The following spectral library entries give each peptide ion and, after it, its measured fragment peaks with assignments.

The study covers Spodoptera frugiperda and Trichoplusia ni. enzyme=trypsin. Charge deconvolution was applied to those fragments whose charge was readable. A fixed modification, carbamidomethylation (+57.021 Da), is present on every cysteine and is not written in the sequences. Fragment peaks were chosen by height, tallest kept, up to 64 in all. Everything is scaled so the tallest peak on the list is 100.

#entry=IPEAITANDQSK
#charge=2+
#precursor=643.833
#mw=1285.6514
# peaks
110.071, 7; 126.055, 5; 129.102, 19 [y_1-H2O]; 130.086, 8 [y_1-NH3]; 136.075, 77; 147.112, 13 [y_1]; 157.133, 4; 173.092, 6 [internal-TA]; 175.119, 13; 183.149, 24 [a_2];
187.144, 7 [internal-IT-CO]; 199.107, 57 [internal-PE-CO]; 201.086, 8 [internal-EA]; 202.086, 7; 211.144, 23 [b_2]; 212.102, 5; 215.139, 3 [internal-IT]; 227.102, 87 [internal-PE]; 234.144, 14 [y_2]; 242.076, 4;
260.087, 4; 265.118, 42; 293.113, 24; 298.139, 100 [internal-PEA]; 313.150, 4; 340.186, 13 [b_3]; 344.192, 9 [y_3-H2O]; 345.175, 15 [y_3-NH3]; 358.134, 4 [internal-NDQ]; 362.134, 14;
362.203, 16 [y_3]; 380.144, 8; 383.228, 29 [a_4]; 402.160, 7 [internal-TAND]; 411.223, 33 [b_4]; 462.235, 5; 477.229, 15 [y_4]; 494.261, 4; 496.312, 7; 512.274, 3 [internal-PEAIT];
524.292, 5; 530.218, 4; 574.244, 4 [y_5-NH3]; 591.272, 22 [y_5]; 625.331, 5; 662.309, 32 [y_6]; 739.372, 6; 745.344, 4 [y_7-H2O]; 746.331, 8 [y_7-NH3]; 754.351, 4;
763.356, 87 [y_7]; 819.392, 5; 819.403, 4; 836.424, 58; 876.440, 36 [y_8]; 907.461, 7; 930.454, 4 [y_9-NH3]; 947.477, 62 [y_9]; 994.493, 35; 1058.503, 10 [y_10-H2O];
1076.519, 35 [y_10]; 1123.537, 4; 1155.559, 9 [y_11-H2O]; 1173.572, 42 [y_11]
END
Est. probability: 0.99

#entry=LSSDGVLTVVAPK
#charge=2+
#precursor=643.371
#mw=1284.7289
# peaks
110.072, 9; 120.081, 10; 125.107, 12; 129.102, 36 [y_1-H2O]; 130.086, 11 [y_1-NH3]; 136.076, 10; 147.113, 33 [y_1]; 155.118, 16; 156.077, 13; 157.061, 12 [internal-SS-H2O];
169.097, 7 [internal-AP]; 173.056, 12 [internal-DG]; 173.128, 81 [a_2]; 175.071, 13 [internal-SS]; 183.113, 27 [b_2-H2O]; 195.088, 7; 201.123, 55 [b_2]; 203.066, 11 [internal-SD]; 213.099, 12; 215.139, 15 [internal-LT];
226.155, 17 [y_2-H2O]; 227.103, 17; 242.077, 8 [internal-SDG-H2O]; 243.134, 11; 244.129, 18; 244.165, 100 [y_2]; 260.087, 22 [internal-SDG]; 270.144, 15 [b_3-H2O]; 272.124, 52 [internal-DGV]; 296.195, 18;
300.191, 11 [internal-TVV]; 313.150, 14; 315.202, 59 [y_3]; 331.161, 11; 341.145, 8; 347.119, 9 [internal-SSDG]; 353.218, 9; 359.156, 10 [internal-SDGV]; 371.229, 12 [internal-GVLT]; 373.208, 68;
413.276, 9 [internal-VLTV]; 414.271, 31 [y_4]; 418.193, 9; 428.178, 11; 446.188, 7; 452.286, 8; 466.302, 8; 488.234, 10; 513.339, 17 [y_5]; 541.261, 11 [b_6-H2O];
555.277, 8; 567.314, 7; 614.388, 38 [y_6]; 654.346, 10 [b_7-H2O]; 702.366, 8; 727.471, 73 [y_7]; 773.403, 18 [b_8]; 826.540, 10 [y_8]; 883.561, 18 [y_9]; 902.446, 19;
998.586, 15 [y_10]; 1015.528, 14; 1085.619, 26 [y_11]; 1172.650, 18 [y_12]
END
Est. probability: 0.99

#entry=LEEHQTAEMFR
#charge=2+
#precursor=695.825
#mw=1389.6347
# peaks
110.071, 100 [immonium H]; 120.081, 14 [immonium F]; 129.102, 17; 130.086, 6; 136.076, 9; 143.118, 8; 147.113, 11; 155.092, 9; 156.077, 7; 158.092, 8 [y_1-NH3];
159.076, 4; 171.112, 4; 175.119, 45 [y_1]; 178.133, 8; 187.144, 9; 215.139, 39 [a_2]; 221.103, 19; 239.114, 7 [internal-EH-CO]; 243.133, 28 [b_2]; 249.098, 30 [internal-EH-H2O];
266.124, 17 [internal-HQ]; 267.108, 28 [internal-EH]; 273.134, 7; 301.129, 10; 305.162, 10 [y_2-NH3]; 322.187, 8 [y_2]; 369.177, 4; 372.175, 5 [b_3]; 377.155, 7 [internal-EHQ-H2O]; 378.140, 9 [internal-EEH-H2O];
395.165, 8 [internal-EHQ]; 396.151, 6 [internal-EEH]; 413.168, 4; 424.145, 5; 436.199, 5 [y_3-NH3]; 453.229, 23 [y_3]; 481.241, 16 [a_4]; 509.236, 11 [b_4]; 526.263, 10; 582.271, 13 [y_4];
633.316, 18; 637.293, 9 [b_5]; 653.307, 30 [y_5]; 710.331, 5; 717.392, 7; 736.342, 6 [y_6-H2O]; 738.343, 5 [b_6]; 754.353, 96 [y_6]; 847.379, 4; 864.401, 15 [y_7-H2O];
865.390, 28 [y_7-NH3]; 882.411, 90 [y_7]; 938.424, 5 [b_8]; 984.434, 20; 1001.455, 9 [y_8-H2O]; 1019.471, 76 [y_8]; 1089.552, 5; 1113.480, 12; 1130.502, 14 [y_9-H2O]; 1148.515, 23 [y_9];
1259.545, 11 [y_10-H2O]; 1277.562, 6 [y_10]; 1372.623, 11; 1390.645, 22 [precursor]
END
Est. probability: 0.99

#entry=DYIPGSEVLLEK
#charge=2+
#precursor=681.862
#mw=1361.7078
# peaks
110.072, 8; 120.081, 14; 127.087, 3 [internal-PG-CO]; 129.102, 11 [y_1-H2O]; 130.086, 7 [y_1-NH3]; 136.076, 13 [immonium Y]; 147.113, 12 [y_1]; 155.082, 6 [internal-PG]; 158.092, 2; 173.129, 5;
175.119, 14; 183.055, 3; 183.149, 2; 185.165, 3 [internal-VL-CO]; 187.143, 2; 197.128, 2; 199.180, 3; 201.123, 5 [internal-EV-CO]; 213.159, 2 [internal-VL]; 215.139, 3 [internal-LE-CO];
217.081, 3 [internal-SE]; 224.102, 2 [internal-PGS-H2O]; 229.099, 3; 229.120, 2 [internal-EV]; 233.093, 2; 233.164, 3; 234.145, 2; 240.134, 2; 242.113, 5 [internal-PGS]; 243.133, 2 [internal-LE];
244.166, 3; 251.103, 100 [a_2]; 258.145, 6 [y_2-H2O]; 272.172, 5; 276.154, 6 [y_2]; 279.098, 54 [b_2]; 316.150, 2 [internal-SEV]; 331.197, 9; 335.135, 3; 353.144, 6;
371.157, 15 [internal-PGSE]; 389.239, 6 [y_3]; 442.173, 3; 442.230, 6; 452.213, 4; 470.225, 15 [internal-PGSEV]; 502.324, 11 [y_4]; 555.315, 8; 565.299, 5; 583.310, 16 [internal-PGSEVL];
588.287, 2; 601.395, 5 [y_5]; 615.310, 13; 617.315, 14; 668.400, 5; 696.397, 8; 785.417, 3; 817.467, 6 [y_7]; 825.435, 7; 856.462, 3;
874.487, 14 [y_8]; 953.528, 2 [y_9-H2O]; 953.535, 4; 971.540, 71 [y_9]
END
Est. probability: 0.99